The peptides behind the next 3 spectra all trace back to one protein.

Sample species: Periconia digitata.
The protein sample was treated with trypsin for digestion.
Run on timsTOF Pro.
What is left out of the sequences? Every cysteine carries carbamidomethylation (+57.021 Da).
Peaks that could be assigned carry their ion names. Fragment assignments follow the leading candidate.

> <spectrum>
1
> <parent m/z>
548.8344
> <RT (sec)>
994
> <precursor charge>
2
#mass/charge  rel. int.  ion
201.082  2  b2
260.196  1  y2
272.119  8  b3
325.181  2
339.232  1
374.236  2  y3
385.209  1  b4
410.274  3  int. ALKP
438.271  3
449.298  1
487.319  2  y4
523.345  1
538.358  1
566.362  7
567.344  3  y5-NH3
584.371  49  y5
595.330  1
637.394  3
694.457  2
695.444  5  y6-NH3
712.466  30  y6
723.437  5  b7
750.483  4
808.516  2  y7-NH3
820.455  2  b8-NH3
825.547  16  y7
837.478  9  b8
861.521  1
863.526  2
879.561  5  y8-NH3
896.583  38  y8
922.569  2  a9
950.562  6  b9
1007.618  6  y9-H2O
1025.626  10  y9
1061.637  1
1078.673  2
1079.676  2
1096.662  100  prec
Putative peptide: AEALKPLNLK
Reliability: very strong, 99%

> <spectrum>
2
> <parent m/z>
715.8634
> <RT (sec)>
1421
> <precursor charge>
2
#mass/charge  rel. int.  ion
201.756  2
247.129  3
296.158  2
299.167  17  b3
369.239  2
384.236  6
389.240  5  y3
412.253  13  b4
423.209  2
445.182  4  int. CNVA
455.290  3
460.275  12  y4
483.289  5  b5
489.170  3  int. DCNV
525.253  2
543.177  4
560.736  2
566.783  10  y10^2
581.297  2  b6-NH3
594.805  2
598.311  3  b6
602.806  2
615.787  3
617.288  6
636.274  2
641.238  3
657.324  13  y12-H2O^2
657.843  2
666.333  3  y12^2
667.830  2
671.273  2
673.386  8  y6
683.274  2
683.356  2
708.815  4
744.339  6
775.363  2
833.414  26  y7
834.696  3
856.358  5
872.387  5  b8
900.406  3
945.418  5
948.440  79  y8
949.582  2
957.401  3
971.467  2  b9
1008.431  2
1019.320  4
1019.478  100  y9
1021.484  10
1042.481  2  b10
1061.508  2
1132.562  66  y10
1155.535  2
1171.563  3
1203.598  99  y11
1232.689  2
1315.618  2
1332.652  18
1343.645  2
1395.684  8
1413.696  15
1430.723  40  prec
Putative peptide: VQALADCNVAELK
Reliability: very strong, 99%

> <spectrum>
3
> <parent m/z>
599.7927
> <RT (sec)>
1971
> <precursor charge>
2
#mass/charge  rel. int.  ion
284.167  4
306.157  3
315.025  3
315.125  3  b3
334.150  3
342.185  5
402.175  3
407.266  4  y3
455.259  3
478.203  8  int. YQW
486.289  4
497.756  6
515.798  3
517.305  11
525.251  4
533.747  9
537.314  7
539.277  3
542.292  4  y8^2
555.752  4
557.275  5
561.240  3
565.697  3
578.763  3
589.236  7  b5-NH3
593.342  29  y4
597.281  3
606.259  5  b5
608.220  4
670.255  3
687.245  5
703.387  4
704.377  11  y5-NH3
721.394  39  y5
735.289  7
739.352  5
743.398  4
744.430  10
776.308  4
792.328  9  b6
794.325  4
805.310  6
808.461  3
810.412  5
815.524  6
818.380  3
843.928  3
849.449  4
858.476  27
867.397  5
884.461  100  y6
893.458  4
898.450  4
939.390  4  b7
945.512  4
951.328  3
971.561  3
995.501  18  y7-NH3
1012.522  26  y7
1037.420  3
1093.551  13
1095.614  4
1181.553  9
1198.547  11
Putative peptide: DAQYQWFIK
Reliability: very strong, 99%

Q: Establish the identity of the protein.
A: glutamate--tRNA ligase (PDIGIT_LOCUS3067, A0A9W4XIS9).

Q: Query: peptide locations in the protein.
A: AEALKPLNLK (72-81), DAQYQWFIK (391-399), VQALADCNVAELK (649-661).

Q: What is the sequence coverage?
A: They account for 32 of the protein's 695 residues (5%).